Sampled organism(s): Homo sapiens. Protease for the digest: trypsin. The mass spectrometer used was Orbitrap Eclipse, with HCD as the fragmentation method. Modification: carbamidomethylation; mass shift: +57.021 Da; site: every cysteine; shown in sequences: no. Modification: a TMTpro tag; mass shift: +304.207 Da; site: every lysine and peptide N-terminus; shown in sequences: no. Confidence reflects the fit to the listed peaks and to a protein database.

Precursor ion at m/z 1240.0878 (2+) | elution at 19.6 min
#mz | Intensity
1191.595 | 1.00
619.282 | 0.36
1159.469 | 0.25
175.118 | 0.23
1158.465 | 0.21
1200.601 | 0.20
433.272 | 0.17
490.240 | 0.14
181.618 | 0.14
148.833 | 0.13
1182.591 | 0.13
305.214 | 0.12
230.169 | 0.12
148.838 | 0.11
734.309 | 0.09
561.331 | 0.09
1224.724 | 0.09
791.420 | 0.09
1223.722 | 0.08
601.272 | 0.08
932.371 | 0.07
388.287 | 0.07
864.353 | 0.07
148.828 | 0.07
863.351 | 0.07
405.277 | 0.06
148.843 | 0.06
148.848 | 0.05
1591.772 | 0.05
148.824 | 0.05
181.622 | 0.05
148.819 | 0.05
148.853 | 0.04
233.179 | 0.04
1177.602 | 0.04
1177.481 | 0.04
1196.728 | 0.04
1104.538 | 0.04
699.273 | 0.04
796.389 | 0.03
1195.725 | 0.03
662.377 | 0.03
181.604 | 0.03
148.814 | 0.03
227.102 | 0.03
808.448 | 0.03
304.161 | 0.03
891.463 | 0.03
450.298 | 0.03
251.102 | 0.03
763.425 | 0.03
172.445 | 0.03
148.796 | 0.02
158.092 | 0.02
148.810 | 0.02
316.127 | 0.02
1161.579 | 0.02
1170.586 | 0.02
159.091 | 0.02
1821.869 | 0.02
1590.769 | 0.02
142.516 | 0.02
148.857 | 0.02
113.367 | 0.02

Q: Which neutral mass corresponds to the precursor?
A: Evaluating 2 × (m/z − 1.00728) gives 2478.161 Da.

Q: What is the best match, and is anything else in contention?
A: {"QQTEKPES[+79.9663]EDEWER": 0.99}

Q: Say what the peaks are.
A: 158.092: y1-NH3; 159.091: imm(W); 175.118: y1; 304.161: y2; 305.214: whole tag; 405.277: a1; 433.272: b1; 490.240: y3; 561.331: b2; 601.272: y4-H2O; 619.282: y4; 662.377: b3; 734.309: y5; 763.425: a4; 791.420: b4; 863.351: y6; 864.353: y6 13C; 932.371: y7-H3PO4; 1158.465: y9-H3PO4; 1159.469: y9-H3PO4 13C; 1195.725: a5; 1196.728: a5 13C; 1223.722: b5; 1224.724: b5 13C; 1590.769: y10-H3PO4

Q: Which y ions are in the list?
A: y1, y2, y3, y4, y5 and y6.

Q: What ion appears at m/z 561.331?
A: At m/z 561.331: b2, corresponding to the first 2 residues (QQ), charge 1+.

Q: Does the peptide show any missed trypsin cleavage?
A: Zero.

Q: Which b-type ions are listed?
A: b1, b2, b3, b4 and b5.